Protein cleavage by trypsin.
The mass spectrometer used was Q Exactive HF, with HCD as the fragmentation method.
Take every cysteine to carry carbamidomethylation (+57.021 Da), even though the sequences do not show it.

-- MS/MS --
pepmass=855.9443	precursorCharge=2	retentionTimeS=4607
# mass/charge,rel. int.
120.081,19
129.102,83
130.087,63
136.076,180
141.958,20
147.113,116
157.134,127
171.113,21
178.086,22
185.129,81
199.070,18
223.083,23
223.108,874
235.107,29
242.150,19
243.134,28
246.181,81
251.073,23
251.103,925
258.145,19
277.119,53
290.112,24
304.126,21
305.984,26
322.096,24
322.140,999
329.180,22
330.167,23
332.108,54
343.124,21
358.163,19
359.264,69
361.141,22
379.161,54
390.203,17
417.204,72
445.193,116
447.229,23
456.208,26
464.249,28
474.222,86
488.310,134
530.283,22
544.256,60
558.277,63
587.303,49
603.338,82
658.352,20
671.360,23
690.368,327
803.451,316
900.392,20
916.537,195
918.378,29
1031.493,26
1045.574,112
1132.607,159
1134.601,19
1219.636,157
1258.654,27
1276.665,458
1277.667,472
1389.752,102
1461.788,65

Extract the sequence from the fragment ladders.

With a charge of 2+, the precursor at m/z 855.9443 amounts to 1709.874 Da as a neutral molecule.

The y series is read from the C-terminus and starts from water plus a proton (19.018):
y1 147.113: +128.095 = K
y2 246.181: +99.068 = V
y3 359.264: +113.083 = L/I
y4 488.310: +129.046 = E
y5 603.338: +115.028 = D
y6 690.368: +87.030 = S
y7 803.451: +113.083 = L/I
y8 916.537: +113.086 = L/I
y9 1045.574: +129.037 = E
y10 1132.607: +87.033 = S
y11 1219.636: +87.029 = S
y12 1276.665: +57.029 = G
y13 1389.752: +113.087 = L/I
Interval from the last y ion to the full peptide (MH+): 321.13 = residues left unassigned

b fragments, read from the N-terminus, starting with one proton (1.007):
b2 251.103: +250.096 = a gap that may be S + Y (this step gives no order)
b3 322.140: +71.037 = A

What the steps support is <gap 250.096>ALGSSELLSDELVK; they leave the rest open. L is written for L/I.

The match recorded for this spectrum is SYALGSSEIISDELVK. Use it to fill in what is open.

- SY: calculated 250.095, observed 250.096
The whole peptide comes to 1709.872 Da, against 1709.874 measured.

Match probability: 99%
Labelled peaks:
129.102: y1-H2O+
130.087: y1-NH3+
136.076: imm(Y)
147.113: y1+
157.134: AL-CO internal
171.113: LG internal
185.129: AL internal
223.108: a2+
235.107: YA internal
242.150: ALG internal
243.134: EI internal
246.181: y2+
251.103: b2+
258.145: LGS internal
304.126: b3-H2O+
322.140: b3+
329.180: ALGS internal
330.167: SEI internal
332.108: SDE internal
358.163: DEL internal
359.264: y3+
445.193: ISDE internal
488.310: y4+
603.338: y5+
690.368: y6+
803.451: y7+
916.537: y8+
1045.574: y9+
1132.607: y10+
1219.636: y11+
1258.654: y12-H2O+
1276.665: y12+
1277.667: y12+ isotope
1389.752: y13+